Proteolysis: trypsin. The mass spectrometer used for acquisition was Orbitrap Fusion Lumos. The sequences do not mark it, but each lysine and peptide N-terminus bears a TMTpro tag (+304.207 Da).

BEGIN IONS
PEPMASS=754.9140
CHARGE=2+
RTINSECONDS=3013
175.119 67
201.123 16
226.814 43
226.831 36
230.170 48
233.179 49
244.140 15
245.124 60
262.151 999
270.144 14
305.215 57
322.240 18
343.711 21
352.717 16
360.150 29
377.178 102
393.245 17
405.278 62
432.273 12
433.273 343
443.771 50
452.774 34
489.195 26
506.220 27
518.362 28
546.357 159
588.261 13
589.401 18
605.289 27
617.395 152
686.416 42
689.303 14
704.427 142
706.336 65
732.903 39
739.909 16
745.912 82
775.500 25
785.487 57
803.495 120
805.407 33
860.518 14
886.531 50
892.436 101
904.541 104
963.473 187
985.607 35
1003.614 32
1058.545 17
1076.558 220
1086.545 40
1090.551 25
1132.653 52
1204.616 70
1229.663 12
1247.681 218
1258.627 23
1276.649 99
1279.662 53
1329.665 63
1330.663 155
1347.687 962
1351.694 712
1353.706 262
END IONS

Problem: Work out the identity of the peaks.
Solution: 175.119 is y1 +R; 262.151 is y2 +S; 377.178 is y3 +D; 506.220 is y4 +E; 605.289 is y5 +V; 706.336 is y6 +T; 805.407 is y7 +V; 892.436 is y8 +S; 963.473 is y9 +A; 1076.558 is y10 +L; 433.273 is b1 +Q; 546.357 is b2 +L; 617.395 is b3 +A; 704.427 is b4 +S; 803.495 is b5 +V; 904.541 is b6 +T; 1003.614 is b7 +V; 1132.653 is b8 +E; 1247.681 is b9 +D; 244.140 is y2-H2O; 245.124 is y2-NH3; 360.150 is y3-NH3; 489.195 is y4-NH3; 588.261 is y5-NH3; 689.303 is y6-NH3; 1058.545 is y10-H2O; 686.416 is b4-H2O; 785.487 is b5-H2O; 886.531 is b6-H2O; 985.607 is b7-H2O; 1229.663 is b9-H2O; 405.278 is a1; 518.362 is a2; 589.401 is a3; 775.500 is a5; 745.912 is p-H2O++; 201.123 is internal VT; 305.215 is intact tag

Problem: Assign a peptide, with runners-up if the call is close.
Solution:
* QLASVTVEDSR 99%